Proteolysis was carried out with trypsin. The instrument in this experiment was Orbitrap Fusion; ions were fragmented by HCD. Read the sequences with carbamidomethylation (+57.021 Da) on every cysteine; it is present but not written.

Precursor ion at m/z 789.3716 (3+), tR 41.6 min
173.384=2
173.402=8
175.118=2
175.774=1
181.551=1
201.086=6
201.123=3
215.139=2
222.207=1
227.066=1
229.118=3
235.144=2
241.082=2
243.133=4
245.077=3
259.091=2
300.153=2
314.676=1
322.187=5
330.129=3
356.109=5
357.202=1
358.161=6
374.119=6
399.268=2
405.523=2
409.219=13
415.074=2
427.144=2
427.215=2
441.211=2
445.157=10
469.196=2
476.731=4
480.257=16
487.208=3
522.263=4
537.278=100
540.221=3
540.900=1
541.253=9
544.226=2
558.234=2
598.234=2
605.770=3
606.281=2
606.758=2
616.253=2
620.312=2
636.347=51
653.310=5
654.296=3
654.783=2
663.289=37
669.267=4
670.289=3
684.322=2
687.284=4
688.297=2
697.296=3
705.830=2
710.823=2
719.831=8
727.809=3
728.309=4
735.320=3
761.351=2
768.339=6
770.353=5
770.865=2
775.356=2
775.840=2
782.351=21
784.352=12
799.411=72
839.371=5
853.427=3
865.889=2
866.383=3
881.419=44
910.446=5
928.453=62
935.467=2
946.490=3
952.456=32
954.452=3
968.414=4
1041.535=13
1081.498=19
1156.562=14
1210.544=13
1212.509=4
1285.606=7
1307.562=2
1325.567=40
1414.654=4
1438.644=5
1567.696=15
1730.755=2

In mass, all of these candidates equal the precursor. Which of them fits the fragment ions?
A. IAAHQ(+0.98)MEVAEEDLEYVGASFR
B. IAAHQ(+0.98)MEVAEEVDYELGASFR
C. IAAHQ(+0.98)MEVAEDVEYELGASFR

A, peptide IAAHQ(+0.98)MEVAEEDLEYVGASFR. Number of matched b and y ions: 31 for A, 19 for B and 16 for C.

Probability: 95%
Peak labels: y1 175.118, int AE 201.086, int EV-CO 201.123, int LE-CO 215.139, int ED-H2O 227.066, int EV 229.118, int EE-H2O 241.082, int LE 243.133, int ED 245.077, int EE 259.091, int EVA 300.153, y2 322.187, int AEE 330.129, int EED-H2O 356.109, int EDL 358.161, int EED 374.119, y3 409.219, b8(2+) 441.211, int AEED 445.157, b9(2+) 476.731, y4 480.257, b5 522.263, y5 537.278, b10(2+) 541.253, b11(2+) 605.770, y6 636.347, b6 653.310, b12(2+) 663.289, b13-H2O(2+) 710.823, b13(2+) 719.831, b14-NH3(2+) 775.840, b7 782.351, b14(2+) 784.352, y7 799.411, a8 853.427, b15(2+) 865.889, b15(2+) iso1 866.383, b8 881.419, y8-H2O 910.446, y8 928.453, b9 952.456, y9 1041.535, b10 1081.498, y10 1156.562, b11 1210.544, y11 1285.606, b12-H2O 1307.562, b12 1325.567, y12 1414.654, b13 1438.644, b14 1567.696, b15 1730.755